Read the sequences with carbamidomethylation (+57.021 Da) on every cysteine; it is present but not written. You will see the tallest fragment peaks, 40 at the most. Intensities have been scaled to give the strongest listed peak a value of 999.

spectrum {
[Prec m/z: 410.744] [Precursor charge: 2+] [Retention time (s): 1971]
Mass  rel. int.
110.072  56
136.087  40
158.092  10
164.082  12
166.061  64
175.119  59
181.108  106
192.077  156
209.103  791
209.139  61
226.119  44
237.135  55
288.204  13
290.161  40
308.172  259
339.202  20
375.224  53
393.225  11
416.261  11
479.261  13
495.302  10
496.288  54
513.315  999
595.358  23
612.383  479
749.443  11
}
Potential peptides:
- AHVPQLR 99%
Elemental formula: C36H61N13O9; Monoisotopic mass: 819.4715 Da; Backbone bonds with an ion: 6 of 6; Neutral mass: 819.473 Da
Assignments:
y1: 175.12
y2: 288.20
y3: 416.26
y4: 513.32
y5: 612.38
y6: 749.44
y6²⁺: 375.22
b2: 209.10
b3: 308.17
y1-NH3: 158.09
y4-H2O: 495.30
y4-NH3: 496.29
y5-NH3: 595.36
b3-H2O: 290.16
a2: 181.11
internal-HV-CO: 209.14
internal-PQ: 226.12
internal-HV: 237.14
internal-PQL: 339.20
immonium H: 110.07

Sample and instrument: Species: Homo sapiens. For these spectra the fragmentation method was HCD.